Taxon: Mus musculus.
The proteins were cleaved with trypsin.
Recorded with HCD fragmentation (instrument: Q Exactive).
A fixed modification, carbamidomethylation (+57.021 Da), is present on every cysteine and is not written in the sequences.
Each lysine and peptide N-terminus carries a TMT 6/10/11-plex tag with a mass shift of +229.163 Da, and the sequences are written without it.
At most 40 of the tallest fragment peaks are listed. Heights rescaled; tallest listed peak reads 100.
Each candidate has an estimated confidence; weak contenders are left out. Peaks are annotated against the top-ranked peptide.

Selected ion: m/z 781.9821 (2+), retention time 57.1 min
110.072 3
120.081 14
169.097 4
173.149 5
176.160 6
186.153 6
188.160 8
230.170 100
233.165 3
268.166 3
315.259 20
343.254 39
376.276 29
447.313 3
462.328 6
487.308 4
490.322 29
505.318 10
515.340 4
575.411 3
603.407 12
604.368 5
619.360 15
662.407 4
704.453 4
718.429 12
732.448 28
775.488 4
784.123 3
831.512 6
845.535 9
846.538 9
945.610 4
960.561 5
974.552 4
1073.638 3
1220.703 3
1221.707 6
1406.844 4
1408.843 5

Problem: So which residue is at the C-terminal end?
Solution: Lysine, K.

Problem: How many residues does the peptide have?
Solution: Residue count: 9.

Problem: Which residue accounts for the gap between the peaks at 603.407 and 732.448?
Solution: The step is 129.041; glutamate (E) has residue mass 129.043 and matches it.

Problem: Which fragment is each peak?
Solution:
* 376.28 = y1+
* 505.32 = y2+
* 619.36 = y3+
* 718.43 = y4+
* 831.51 = y5+
* 960.56 = y6+
* 1073.64 = y7+
* 1220.70 = y8+
* 343.25 = b1+
* 490.32 = b2+
* 603.41 = b3+
* 732.45 = b4+
* 845.54 = b5+
* 487.31 = y2-H2O+
* 315.26 = a1+
* 462.33 = a2+
* 575.41 = a3+
* 704.45 = a4+
* 120.08 = immonium F
* 230.17 = cleaved tag
* 846.54 = b5+ isotope

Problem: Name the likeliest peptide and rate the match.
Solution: LFLEIVNEK (firm, 99%)

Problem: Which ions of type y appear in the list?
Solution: y1, y2, y3, y4, y5, y6, y7 and y8.

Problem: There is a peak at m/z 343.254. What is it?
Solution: The annotation at m/z 343.254 is b1+, which stands for the first residue (L), charge 1+.